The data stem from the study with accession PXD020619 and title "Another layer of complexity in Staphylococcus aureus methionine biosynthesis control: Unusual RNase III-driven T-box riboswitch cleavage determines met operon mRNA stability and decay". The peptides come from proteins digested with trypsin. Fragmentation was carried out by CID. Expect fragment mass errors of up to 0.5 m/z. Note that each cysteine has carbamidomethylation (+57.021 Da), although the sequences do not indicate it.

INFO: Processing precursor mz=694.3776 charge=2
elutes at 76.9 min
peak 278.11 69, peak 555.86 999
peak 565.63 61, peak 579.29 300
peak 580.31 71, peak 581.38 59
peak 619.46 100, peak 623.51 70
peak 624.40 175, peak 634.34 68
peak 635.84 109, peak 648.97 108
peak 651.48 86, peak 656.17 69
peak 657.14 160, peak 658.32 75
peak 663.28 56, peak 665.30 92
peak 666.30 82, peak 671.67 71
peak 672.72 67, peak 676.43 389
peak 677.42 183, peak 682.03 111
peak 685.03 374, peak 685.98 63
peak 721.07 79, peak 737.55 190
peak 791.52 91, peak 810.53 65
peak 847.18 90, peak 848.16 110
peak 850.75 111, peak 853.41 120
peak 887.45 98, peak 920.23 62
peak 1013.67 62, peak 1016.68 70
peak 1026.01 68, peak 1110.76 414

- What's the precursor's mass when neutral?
  With 1.00728 as the proton mass, (m/z − 1.00728) × 2 = 1386.741 Da.

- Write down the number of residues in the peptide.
  Residues: 11.

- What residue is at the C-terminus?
  Lysine, written K.

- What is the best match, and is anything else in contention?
  YNPYILNQINK(+8)
Estimated probability: 0.99

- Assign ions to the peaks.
  y5 (624.40); y6 (737.55); y7 (850.75); y8 (1013.67); y9 (1110.76); y9^2+ (555.86); b2 (278.11); b5 (651.48); b5-NH3 (634.34); a5 (623.51); precursor-H2O^2+ (685.03)

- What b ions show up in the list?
  b2 and b5.

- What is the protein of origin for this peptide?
  SdrH protein (sdrH, A0A0H3KHU5), residues 264 to 274.

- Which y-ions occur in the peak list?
  y5, y6, y7, y8 and y9.

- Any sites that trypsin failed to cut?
  No.